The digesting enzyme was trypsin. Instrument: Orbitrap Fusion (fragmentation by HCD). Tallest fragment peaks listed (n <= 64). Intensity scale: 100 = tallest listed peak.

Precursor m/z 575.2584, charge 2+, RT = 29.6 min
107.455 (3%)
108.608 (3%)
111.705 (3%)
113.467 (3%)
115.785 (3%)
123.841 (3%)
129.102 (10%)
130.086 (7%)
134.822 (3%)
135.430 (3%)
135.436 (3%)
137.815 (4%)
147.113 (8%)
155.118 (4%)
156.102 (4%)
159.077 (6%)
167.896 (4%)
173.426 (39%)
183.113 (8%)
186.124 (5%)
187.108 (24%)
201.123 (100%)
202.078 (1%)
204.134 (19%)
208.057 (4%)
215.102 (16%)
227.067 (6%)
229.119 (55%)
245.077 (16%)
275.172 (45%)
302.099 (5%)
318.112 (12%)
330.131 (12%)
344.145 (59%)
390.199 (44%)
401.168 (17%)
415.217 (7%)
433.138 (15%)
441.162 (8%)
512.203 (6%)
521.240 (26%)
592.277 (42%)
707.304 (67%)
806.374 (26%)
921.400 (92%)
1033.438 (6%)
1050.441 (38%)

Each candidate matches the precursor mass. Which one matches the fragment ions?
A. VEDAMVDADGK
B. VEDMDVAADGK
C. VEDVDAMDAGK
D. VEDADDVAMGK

C

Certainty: 0.99
Annotation: y1-H2O (129.10); y1-NH3 (130.09); y1 (147.11); y2-H2O (186.12); y2-NH3 (187.11); a2 (201.12); y2 (204.13); int DV (215.10); int ED-H2O (227.07); b2 (229.12); int ED (245.08); y3 (275.17); int DAM (318.11); int DVD (330.13); b3 (344.15); y4 (390.20); int DVDA (401.17); int DAMD (433.14); y5 (521.24); y6 (592.28); y7 (707.30); y8 (806.37); y9 (921.40); y10 (1050.44)